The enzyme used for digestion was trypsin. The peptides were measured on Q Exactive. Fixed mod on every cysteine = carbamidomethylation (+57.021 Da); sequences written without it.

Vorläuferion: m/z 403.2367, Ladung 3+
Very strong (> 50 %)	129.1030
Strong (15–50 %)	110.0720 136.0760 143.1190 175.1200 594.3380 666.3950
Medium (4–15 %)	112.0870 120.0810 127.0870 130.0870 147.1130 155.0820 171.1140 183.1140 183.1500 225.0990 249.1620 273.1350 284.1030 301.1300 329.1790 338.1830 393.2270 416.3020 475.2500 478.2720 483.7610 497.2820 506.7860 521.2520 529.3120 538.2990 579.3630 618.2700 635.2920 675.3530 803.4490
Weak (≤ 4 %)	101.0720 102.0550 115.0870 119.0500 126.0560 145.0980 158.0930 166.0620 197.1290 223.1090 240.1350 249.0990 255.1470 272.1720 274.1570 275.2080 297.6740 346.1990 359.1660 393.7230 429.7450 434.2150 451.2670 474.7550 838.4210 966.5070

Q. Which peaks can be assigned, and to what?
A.
| m/z | ion |
|---|---|
| 110.0720 | Imm-H |
| 112.0870 | Imm-R-NH3 |
| 129.1030 | y1-H2O |
| 130.0870 | y1-NH3 |
| 136.0760 | Imm-Y |
| 147.1130 | y1 |
| 393.2270 | y6-H2O²⁺ |
| 393.7230 | y6-NH3²⁺ |
| 416.3020 | y3 |
| 474.7550 | y7-H2O²⁺ |
| 475.2500 | y7-NH3²⁺ |
| 483.7610 | y7²⁺ |
| 579.3630 | y4 |
| 666.3950 | y5 |
| 803.4490 | y6 |
| 966.5070 | y7 |

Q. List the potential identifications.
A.
#1 LKYHSYLRK [99%]

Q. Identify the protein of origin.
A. Large ribosomal subunit protein uL13 (crp-46, Q9P720), residues 53 to 61 (other genes whose proteins hold it: 1).

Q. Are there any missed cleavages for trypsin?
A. After K2 and R8; 2 in total.

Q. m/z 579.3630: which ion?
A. The peak at m/z 579.3630 is the ion y4, which here means the last 4 residues (YLRK), charge 1+.

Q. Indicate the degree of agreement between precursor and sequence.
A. By calculation the m/z is 403.2364, which means an error of +0.8 ppm.